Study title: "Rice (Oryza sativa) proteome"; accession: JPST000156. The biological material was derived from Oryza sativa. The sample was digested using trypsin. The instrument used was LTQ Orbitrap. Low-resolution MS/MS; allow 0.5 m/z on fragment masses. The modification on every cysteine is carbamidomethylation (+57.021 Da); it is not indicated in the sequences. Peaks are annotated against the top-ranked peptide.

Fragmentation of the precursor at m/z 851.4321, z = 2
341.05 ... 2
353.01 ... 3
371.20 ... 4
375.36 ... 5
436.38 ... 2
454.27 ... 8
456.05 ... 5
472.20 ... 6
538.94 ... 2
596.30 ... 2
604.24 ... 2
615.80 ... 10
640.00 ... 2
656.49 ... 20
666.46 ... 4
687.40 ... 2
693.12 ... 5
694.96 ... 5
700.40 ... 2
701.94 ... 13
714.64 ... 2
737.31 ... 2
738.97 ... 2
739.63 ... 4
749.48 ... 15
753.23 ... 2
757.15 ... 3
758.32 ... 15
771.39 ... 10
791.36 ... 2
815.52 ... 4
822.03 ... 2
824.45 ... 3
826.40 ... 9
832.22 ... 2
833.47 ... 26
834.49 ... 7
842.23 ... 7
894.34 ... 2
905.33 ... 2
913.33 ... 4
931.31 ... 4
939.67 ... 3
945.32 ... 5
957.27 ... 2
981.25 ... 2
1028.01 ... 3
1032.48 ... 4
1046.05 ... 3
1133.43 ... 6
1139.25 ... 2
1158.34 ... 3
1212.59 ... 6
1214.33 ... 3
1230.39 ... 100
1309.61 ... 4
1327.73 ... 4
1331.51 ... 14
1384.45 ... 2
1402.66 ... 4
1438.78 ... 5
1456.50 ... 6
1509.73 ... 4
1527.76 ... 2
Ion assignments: b4-H2O = 353.01, b4 = 371.20, b5-H2O = 454.27, b5 = 472.20, y12++ = 615.80, y6 = 656.49, y13++ = 666.46, y14++ = 701.94, y15-H2O++ = 749.48, b8 = 757.15, y15++ = 758.32, y7 = 771.39, b9-H2O = 826.40, b10-H2O = 913.33, b10 = 931.31, y9 = 945.32, y10 = 1032.48, y11 = 1133.43, y12-H2O = 1212.59, b13 = 1214.33, y12 = 1230.39, b14-H2O = 1309.61, b14 = 1327.73, y13 = 1331.51, y14-H2O = 1384.45, y14 = 1402.66, b15 = 1456.50, b16-H2O = 1509.73, b16 = 1527.76
Sequences that fit:
#1 SVIATPTSSSDPALEAR [99%]
Modifications: none; Elemental formula: C71H120N20O28; Explained intensity: 69%; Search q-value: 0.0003; Neutral mass: 1700.850 Da; Residues whose order the peaks leave open: S1-V2, P12-A13